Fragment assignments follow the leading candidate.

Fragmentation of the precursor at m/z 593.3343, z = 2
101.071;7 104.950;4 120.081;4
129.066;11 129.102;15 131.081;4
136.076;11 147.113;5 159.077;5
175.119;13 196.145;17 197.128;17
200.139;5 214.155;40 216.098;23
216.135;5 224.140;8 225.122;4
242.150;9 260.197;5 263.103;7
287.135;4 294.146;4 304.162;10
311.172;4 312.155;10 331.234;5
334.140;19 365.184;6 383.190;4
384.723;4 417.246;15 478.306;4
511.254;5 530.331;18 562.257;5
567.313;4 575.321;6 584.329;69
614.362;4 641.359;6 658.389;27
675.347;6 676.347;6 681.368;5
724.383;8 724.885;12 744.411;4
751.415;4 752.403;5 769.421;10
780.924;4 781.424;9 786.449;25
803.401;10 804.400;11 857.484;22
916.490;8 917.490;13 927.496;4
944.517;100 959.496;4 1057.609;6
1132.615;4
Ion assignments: y1 = 175.119; y2 = 304.162; y3 = 417.246; y4 = 530.331; y5 = 658.389; y6 = 786.449; y7 = 857.484; y8 = 944.517; y9 = 1057.609; b2 = 242.150; b7 = 769.421; y2-NH3 = 287.135; y5-NH3 = 641.359; y6-H2O^2+ = 384.723; y8-NH3 = 927.496; b2-H2O = 224.140; b2-NH3 = 225.122; b3-H2O = 311.172; b3-NH3 = 312.155; b4-NH3 = 383.190; b5-NH3 = 511.254; b7-H2O = 751.415; a1 = 101.071; a2 = 214.155; parent-H2O^2+ = 584.329; internal SA-CO = 131.081; internal SA = 159.077
Peptide: QISAQQLLER
Chance of being right: 99%
Also possible: none in contention
Formula: C50H88N16O17 | Monoisotopic mass: 1184.6513 Da | Precursor error: +2.3 ppm | Share of listed intensity explained: 60% | Bond coverage: 9 of 9 | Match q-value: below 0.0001 | Protein: ABC transporter related protein (Celly_0037, F0RFD0) | Precursor neutral mass: 1184.654 Da | Order taken from the database: none
Likely interfering peptide: TNLSDLSKIQLNEGSR, charge 3, m/z 592.32; its peaks: b2 = 216.098; y5 = 562.257; y6 = 675.347; y7 = 803.401; y8 = 916.490

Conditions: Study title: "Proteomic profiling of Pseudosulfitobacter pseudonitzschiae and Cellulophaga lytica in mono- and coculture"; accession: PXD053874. Species in the dataset: Cellulophaga lytica and Pseudosulfitobacter pseudonitzschiae. Cleaved with trypsin. Acquisition details: instrument Orbitrap Exploris 480, fragmentation HCD.